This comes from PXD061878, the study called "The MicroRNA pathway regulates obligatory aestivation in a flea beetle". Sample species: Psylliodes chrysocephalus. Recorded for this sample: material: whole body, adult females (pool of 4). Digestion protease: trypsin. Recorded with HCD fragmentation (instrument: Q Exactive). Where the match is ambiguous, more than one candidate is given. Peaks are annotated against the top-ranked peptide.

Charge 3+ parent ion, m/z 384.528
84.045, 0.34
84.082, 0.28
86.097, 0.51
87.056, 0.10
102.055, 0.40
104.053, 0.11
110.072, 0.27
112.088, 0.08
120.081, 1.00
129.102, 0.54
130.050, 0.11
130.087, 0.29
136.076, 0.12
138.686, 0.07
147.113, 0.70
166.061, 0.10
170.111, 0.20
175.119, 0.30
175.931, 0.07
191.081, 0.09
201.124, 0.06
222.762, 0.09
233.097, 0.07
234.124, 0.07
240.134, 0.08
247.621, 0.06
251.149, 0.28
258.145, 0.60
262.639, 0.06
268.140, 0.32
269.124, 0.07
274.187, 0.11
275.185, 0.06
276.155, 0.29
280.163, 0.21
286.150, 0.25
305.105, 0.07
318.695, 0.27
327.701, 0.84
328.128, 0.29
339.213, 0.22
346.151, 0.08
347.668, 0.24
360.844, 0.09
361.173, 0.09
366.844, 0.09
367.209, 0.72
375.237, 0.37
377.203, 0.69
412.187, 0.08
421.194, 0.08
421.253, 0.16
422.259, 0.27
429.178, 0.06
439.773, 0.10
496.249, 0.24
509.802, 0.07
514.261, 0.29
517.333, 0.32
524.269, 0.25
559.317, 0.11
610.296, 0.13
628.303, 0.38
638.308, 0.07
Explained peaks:
147.113,y1
276.155,y2
377.203,y3
524.269,y4
262.639,y4²⁺
638.308,y5
286.150,b2
514.261,b4
628.303,b5
129.102,y1-H2O
130.087,y1-NH3
258.145,y2-H2O
268.140,b2-H2O
269.124,b2-NH3
367.209,b3-H2O
496.249,b4-H2O
610.296,b5-H2O
102.055,a1
84.045,imm. E-H2O
84.082,imm. K-NH3
87.056,imm. N
112.088,imm. R-NH3
120.081,imm. F
First choice: ERVENFTEK 0.99
Calculated mass: 1150.5619 Da
Explained intensity: 54%
Backbone bonds with an ion: 6 of 8
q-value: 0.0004
Protein: Uncharacterized protein (PSYICH_LOCUS10994, A0A9P0D3R4)
Species: Psylliodes chrysocephalus
Observed mass: 1150.562 Da
Order not fixed by the main ion series: E1-R2, V3-E4